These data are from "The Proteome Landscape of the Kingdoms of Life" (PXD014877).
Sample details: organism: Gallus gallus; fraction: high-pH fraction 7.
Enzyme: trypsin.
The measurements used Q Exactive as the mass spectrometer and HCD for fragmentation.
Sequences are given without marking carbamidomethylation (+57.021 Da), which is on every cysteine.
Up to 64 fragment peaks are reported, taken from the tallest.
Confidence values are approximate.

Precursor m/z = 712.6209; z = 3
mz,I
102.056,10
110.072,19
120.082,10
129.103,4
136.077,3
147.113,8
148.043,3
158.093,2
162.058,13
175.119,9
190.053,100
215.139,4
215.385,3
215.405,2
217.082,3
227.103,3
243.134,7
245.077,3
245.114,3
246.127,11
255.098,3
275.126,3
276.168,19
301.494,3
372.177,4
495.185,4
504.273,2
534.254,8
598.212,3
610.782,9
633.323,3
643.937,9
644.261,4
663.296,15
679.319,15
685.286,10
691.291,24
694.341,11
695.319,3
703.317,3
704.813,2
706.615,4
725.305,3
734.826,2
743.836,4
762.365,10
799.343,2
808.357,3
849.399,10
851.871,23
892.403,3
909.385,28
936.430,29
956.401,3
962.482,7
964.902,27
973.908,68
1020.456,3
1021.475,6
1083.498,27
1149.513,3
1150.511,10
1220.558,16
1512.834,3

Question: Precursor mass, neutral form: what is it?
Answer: The expression (m/z − 1.00728) × 3 evaluates to 2134.841 Da.

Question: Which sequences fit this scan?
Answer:
* [+42.0106]-M[+15.9949]EDSEEHHFSSVEEETR, 0.99

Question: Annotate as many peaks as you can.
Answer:
102.056,imm(E)
110.072,imm(H)
120.082,imm(F)
158.093,y1-17
162.058,a1
175.119,y1
190.053,b1
217.082,internal SE
245.077,internal ED
255.098,b2-64
275.126,internal HH
276.168,y2
534.254,y4
610.782,y10(2+)
663.296,y5
679.319,y11(2+)
691.291,precursor-64(3+)
706.615,precursor-18(3+)
734.826,y12-18(2+)
743.836,y12(2+)
762.365,y6
799.343,y13-18(2+)
808.357,y13(2+)
849.399,y7
851.871,y14(2+)
909.385,y15(2+)
936.430,y8
964.902,y16-18(2+)
973.908,y16(2+)
1083.498,y9
1220.558,y10

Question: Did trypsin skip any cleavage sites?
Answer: Missed cleavages: none.

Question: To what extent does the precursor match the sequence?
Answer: Calc. m/z 712.6201, error +1.1 ppm.

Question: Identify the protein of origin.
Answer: Nuclear distribution protein nudE homolog 1 (NDE1, Q5ZMC9, Gallus gallus), residues 1 to 17.

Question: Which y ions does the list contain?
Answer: y1, y2, y4, y5, y6, y7, y8, y9, y10, y11, y12, y13, y14, y15 and y16.